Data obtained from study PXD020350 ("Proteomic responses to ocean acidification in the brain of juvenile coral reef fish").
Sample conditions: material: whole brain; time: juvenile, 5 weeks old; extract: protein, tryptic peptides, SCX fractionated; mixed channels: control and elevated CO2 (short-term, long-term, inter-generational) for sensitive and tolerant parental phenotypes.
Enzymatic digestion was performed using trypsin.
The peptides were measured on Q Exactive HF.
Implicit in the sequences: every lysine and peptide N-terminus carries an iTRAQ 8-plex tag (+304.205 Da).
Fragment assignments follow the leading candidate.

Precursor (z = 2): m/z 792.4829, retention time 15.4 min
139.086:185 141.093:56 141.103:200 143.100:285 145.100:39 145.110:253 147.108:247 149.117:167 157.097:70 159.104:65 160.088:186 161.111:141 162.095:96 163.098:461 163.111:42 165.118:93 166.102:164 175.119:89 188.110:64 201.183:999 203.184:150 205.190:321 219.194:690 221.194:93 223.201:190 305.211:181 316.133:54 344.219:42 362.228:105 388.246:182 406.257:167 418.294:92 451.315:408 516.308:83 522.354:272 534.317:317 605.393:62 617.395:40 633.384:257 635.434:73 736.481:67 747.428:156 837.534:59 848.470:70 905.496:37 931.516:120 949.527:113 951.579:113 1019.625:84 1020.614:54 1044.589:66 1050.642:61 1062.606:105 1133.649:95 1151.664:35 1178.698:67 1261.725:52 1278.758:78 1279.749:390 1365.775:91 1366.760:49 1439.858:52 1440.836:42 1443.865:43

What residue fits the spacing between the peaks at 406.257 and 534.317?
Observed 128.060, residue mass 128.059, matched to glutamine (Q).

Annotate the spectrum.
y1 +K (451.315), y2 +A (522.354), y3 +I (635.434), y4 +T (736.481), y5 +T (837.534), y6 +N (951.579), y7 +V (1050.642), y8 +Q (1178.698), b1 +T (406.257), b2 +Q (534.317), b3 +V (633.384), b4 +N (747.428), b5 +T (848.470), b6 +T (949.527), b7 +I (1062.606), b8 +A (1133.649), b2-18 (516.308), b6-18 (931.516), b7-18 (1044.589), a3 (605.393), whole tag (305.211)

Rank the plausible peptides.
TQVNTTIAK
Confidence: 0.99

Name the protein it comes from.
Reticulon (A0A3Q1F034), residues 918 to 926.